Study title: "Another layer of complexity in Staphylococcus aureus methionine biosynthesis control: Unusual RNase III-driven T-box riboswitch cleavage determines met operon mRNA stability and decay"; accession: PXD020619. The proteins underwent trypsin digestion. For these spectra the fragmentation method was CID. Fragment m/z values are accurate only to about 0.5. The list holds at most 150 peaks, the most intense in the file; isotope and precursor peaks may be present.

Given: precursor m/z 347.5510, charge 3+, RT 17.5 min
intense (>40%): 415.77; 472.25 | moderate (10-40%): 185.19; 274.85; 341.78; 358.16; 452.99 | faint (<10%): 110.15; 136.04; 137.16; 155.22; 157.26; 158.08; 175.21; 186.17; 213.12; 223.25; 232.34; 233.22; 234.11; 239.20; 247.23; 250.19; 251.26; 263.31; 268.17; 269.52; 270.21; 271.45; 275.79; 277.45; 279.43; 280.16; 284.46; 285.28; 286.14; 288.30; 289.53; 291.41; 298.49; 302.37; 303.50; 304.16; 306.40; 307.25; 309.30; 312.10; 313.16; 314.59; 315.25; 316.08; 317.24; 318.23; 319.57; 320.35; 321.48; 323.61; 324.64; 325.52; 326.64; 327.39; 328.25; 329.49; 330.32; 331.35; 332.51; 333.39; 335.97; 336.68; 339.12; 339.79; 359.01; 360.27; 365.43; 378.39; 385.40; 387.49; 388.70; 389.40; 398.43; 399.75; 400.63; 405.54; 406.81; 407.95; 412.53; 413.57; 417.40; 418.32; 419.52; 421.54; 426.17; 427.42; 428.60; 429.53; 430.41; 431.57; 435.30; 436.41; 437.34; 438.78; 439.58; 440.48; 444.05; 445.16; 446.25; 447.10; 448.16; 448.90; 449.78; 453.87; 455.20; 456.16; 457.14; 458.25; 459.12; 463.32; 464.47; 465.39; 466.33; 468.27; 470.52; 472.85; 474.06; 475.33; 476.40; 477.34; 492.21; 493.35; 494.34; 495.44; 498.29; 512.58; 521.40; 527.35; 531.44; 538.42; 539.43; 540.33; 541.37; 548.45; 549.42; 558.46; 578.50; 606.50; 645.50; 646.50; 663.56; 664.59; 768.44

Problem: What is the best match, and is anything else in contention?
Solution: K[Label:13C(6)15N(2)]AGIDINR[Label:13C(6)15N(4)]K[Label:13C(6)15N(2)], 0.99

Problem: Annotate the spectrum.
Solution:
274.85  y4++
341.78  prec-H2O+++
435.30  y3+
436.41  y3+ isotope
452.99  y8++
475.33  b5-H2O+
493.35  b5+
494.34  b5+ isotope

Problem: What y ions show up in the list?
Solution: y3, y4 and y8.

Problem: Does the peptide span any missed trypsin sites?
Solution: No missed sites.

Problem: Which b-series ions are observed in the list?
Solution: b5.